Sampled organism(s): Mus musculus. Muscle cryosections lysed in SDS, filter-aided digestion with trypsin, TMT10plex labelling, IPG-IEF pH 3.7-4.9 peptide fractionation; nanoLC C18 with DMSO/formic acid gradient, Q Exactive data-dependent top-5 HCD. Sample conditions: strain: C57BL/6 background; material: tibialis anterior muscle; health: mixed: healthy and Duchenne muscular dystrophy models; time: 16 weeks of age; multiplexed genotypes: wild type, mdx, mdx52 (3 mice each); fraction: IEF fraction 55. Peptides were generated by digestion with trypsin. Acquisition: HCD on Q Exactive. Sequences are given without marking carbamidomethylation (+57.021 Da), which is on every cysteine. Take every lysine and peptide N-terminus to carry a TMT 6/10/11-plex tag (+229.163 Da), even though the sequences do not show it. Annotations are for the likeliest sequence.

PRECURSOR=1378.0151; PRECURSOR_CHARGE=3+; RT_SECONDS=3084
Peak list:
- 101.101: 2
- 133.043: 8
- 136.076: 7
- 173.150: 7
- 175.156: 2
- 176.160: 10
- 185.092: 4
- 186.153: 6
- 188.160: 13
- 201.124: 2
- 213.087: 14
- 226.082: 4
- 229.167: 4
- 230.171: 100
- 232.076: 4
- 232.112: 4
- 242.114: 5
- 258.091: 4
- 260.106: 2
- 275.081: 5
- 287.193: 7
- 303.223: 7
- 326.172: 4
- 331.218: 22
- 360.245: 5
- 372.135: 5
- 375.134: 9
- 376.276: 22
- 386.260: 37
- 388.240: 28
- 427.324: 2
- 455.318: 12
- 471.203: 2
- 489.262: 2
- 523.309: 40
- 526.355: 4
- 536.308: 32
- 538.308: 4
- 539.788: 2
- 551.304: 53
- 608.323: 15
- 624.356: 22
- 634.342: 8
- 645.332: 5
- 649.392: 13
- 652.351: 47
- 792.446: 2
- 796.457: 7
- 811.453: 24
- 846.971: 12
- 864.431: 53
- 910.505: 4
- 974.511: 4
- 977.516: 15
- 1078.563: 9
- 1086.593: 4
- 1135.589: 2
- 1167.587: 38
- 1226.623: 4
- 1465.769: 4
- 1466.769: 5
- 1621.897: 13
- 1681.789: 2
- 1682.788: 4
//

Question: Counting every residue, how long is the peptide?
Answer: The peptide has 30 residues.

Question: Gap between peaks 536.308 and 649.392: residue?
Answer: The gap amounts to 113.084; the matching residue is leucine or isoleucine (L/I) at residue mass 113.084.

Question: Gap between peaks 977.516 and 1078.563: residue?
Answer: A residue mass of 101.048, that of threonine (T), matches the observed gap of 101.047.

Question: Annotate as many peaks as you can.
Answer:
376.276	y1 +K
536.308	y2 +C
649.392	y3 +I
796.457	y4 +F
910.505	y5 +N
1167.587	y7 +PC
1621.897	y9 +PK
811.453	y9²⁺
846.971	y10²⁺ +A
331.218	b1 +T
388.240	b2 +G
551.304	b3 +Y
652.351	b4 +T
864.431	b6 +PD
977.516	b7 +I
1078.563	b8 +T
1135.589	b9 +G
1681.789	b14
634.342	b4-H2O
303.223	a1
360.245	a2
523.309	a3
624.356	a4
185.092	internal-PD-CO
213.087	internal-PD
232.076	internal-AC
232.112	internal-CV-CO
258.091	internal-PC
260.106	internal-CV
275.081	internal-CN
326.172	internal-PDI
372.135	internal-PCN
375.134	internal-CVD
427.324	internal-PK-CO
455.318	internal-PK
526.355	internal-APK
133.043	Imm-C(cam)
136.076	Imm-Y
230.171	tag ion
1682.788	b14 M+1

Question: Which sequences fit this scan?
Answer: TGYTPDITGTACVDLNECNQAPKPCNFICK
How sure: 0.99
Other candidates: none

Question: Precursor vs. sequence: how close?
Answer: Calculated m/z 1378.0120 implies an error of +2.2 ppm.